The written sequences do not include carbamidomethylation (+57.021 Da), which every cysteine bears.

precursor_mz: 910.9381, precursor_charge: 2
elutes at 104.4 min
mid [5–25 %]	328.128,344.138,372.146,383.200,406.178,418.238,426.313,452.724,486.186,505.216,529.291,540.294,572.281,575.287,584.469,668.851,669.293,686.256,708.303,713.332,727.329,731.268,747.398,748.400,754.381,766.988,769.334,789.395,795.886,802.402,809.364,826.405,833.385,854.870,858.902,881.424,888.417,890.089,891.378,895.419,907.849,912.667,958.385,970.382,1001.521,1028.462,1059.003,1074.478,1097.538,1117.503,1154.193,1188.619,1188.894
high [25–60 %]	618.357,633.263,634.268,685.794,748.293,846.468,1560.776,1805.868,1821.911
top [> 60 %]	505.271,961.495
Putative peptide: DQQNFNLDVELSVSGR (0.99)
Modified residues: none
Elemental formula: C76H121N23O29
Monoisotopic mass: 1819.8701 Da
Mass error: -4.6 ppm
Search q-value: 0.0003
Measured neutral mass: 1819.862 Da
Residues whose order the peaks leave open: D1-Q2, N6-L7, V13-R16
Annotated peaks: 372.15: b_3; 418.24: y_4; 486.19: b_4; 505.27: y_5; 618.36: y_6; 633.26: b_5; 747.40: y_7; 789.40: y_14++; 846.47: y_8; 958.39: b_8-NH3; 961.50: y_9; 1074.48: b_9; 1188.62: y_11; 1560.78: y_14-NH3

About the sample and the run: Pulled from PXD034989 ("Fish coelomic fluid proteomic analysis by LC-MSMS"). Proteolytic enzyme: trypsin. The peptides were measured on timsTOF Pro.